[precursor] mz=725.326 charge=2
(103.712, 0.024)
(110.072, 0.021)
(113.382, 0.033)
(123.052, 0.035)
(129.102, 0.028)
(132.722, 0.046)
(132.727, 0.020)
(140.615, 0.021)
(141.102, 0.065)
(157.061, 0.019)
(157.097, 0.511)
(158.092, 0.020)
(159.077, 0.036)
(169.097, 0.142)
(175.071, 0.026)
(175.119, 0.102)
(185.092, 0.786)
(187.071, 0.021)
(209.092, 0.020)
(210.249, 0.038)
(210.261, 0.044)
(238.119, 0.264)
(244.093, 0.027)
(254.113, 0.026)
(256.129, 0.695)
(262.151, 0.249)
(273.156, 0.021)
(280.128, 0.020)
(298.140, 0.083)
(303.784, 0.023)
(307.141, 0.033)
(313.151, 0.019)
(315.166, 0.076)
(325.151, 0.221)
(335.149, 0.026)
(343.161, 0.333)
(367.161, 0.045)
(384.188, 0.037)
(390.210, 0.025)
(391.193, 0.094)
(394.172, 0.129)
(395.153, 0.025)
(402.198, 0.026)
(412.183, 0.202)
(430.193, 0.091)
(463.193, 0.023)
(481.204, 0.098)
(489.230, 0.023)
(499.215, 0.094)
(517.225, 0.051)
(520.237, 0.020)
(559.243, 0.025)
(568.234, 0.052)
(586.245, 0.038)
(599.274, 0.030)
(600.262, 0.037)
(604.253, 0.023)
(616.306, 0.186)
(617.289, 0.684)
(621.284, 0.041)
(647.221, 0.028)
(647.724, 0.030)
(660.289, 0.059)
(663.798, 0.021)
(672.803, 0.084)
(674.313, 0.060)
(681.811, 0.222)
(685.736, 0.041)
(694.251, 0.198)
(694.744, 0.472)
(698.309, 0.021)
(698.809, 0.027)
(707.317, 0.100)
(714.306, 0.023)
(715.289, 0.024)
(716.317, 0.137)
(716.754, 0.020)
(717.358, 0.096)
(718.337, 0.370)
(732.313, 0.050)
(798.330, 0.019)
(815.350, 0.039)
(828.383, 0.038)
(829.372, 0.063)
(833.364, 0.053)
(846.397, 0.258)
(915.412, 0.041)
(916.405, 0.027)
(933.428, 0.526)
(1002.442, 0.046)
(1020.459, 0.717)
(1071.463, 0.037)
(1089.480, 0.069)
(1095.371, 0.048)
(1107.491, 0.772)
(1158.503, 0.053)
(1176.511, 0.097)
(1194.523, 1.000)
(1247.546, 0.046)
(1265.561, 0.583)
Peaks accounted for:
175.119	y1
262.151	y2
391.193	y3
520.237	y4
617.289	y5
718.337	y6
846.397	y7
933.428	y8
1020.459	y9
1107.491	y10
1194.523	y11
1265.561	y12
681.811	y13++
185.092	b2
256.129	b3
343.161	b4
430.193	b5
517.225	b6
604.253	b7
732.313	b8
833.364	b9
158.092	y1-NH3
599.274	y5-H2O
600.262	y5-NH3
828.383	y7-H2O
829.372	y7-NH3
915.412	y8-H2O
916.405	y8-NH3
1002.442	y9-H2O
1089.480	y10-H2O
1176.511	y11-H2O
1247.546	y12-H2O
672.803	y13-H2O++
238.119	b3-H2O
325.151	b4-H2O
412.183	b5-H2O
499.215	b6-H2O
586.245	b7-H2O
714.306	b8-H2O
715.289	b8-NH3
815.350	b9-H2O
157.097	a2
315.166	a4
402.198	a5
489.230	a6
716.317	precursor-H2O++
141.102	PA-CO internal
157.061	SS-H2O internal
159.077	AS internal
169.097	PA internal
175.071	SS internal
Leading candidate: SPASSSSQTPEQ[Deamidated]SR (0.98)
Modified residues: deamidation on Q12
Matched intensity: 79%
Bonds covered: 13 of 13
Protein match: Lamin-A-like isoform X2 (LOC116306100, A0A6P8IXY5)
Location: 7-20
Order taken from the database: none

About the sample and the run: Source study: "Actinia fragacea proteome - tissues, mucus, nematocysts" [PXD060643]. This one is from Actinia fragacea. Experimental condition: extract: SDT buffer protein extract, trypsin digest. The digestion used trypsin. Precursors were fragmented using HCD; instrument: Q Exactive HF.